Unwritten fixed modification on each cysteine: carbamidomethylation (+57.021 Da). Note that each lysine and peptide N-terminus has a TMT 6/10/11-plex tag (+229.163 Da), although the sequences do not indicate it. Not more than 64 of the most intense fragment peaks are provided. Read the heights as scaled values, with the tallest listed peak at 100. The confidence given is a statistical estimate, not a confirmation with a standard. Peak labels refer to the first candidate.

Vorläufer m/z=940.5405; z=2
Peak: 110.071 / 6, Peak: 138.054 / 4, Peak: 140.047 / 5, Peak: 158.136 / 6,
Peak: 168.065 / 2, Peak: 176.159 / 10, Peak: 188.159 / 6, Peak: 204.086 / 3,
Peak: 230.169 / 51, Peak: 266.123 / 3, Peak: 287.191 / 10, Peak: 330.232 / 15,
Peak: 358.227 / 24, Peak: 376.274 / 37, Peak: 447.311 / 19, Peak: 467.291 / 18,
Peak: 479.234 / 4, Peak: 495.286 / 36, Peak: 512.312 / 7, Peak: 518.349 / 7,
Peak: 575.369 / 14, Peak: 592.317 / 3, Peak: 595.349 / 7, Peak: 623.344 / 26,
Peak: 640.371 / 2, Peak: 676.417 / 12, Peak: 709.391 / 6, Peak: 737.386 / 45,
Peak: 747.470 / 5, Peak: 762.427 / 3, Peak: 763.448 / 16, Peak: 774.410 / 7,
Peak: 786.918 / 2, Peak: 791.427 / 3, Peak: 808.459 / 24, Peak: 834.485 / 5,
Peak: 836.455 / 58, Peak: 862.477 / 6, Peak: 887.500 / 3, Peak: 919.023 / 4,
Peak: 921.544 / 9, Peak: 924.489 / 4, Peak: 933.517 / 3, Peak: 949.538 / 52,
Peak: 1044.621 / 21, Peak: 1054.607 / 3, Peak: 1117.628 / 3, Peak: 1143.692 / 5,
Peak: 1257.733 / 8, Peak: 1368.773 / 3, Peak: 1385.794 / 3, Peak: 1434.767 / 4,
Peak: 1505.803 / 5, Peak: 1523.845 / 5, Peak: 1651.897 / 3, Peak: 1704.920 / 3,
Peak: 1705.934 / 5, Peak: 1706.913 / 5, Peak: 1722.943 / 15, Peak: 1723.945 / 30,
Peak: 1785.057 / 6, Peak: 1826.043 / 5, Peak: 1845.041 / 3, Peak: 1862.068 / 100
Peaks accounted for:
b6	836.46
b7	949.54
cleaved tag	230.17
b5	737.39
y1	376.27
b3	495.29
b4	623.34
a6	808.46
b2	358.23
y9	1044.62
y2	447.31
a3	467.29
y6	763.45
a2	330.23
y4	575.37
y5	676.42
b1	287.19
a7	921.54
y11	1257.73
y3	518.35
a4	595.35
a5	709.39
Imm-H	110.07
y10	1143.69
y7	834.49
internal HQNV	479.23
b9	1117.63
internal HQ	266.12
y12	1385.79
y12-NH3	1368.77
Putative IDs:
- GAHQNVIPASTGAAK - 0.99
Mods: only the fixed ones; Monoisotopic mass: 1879.0681 Da; From protein: Glyceraldehyde-3-phosphate dehydrogenase (NEMVEDRAFT_v1g243086, A7S5Y2); Measured neutral mass: 1879.066 Da; Residues whose order the peaks leave open: none

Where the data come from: The specimen is from Nematostella vectensis. The sample: material: decellularized mesoglea (extracellular matrix). Digested with trypsin. Note that the instrument was Q Exactive.